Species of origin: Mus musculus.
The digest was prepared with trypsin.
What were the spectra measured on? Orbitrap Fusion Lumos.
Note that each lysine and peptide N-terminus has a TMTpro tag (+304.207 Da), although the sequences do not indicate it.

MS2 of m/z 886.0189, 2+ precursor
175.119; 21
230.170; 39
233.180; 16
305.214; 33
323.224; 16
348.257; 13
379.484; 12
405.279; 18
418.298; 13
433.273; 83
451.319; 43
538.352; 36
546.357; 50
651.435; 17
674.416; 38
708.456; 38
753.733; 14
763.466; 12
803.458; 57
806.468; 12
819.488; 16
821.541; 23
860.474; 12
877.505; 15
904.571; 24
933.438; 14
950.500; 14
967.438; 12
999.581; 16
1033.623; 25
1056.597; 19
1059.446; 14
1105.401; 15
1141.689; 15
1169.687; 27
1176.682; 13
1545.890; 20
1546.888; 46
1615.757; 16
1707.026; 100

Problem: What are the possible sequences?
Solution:
* QLQEM[Oxidation]LGLSK [99%]

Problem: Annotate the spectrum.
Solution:
* 451.32 = y1
* 538.35 = y2
* 651.44 = y3
* 708.46 = y4
* 821.54 = y5
* 433.27 = b1
* 546.36 = b2
* 674.42 = b3
* 803.46 = b4
* 950.50 = b5
* 1033.62 = y7-64
* 999.58 = b6-64
* 1056.60 = b7-64
* 1169.69 = b8-64
* 405.28 = a1
* 877.51 = parent-17^2
* 305.21 = intact tag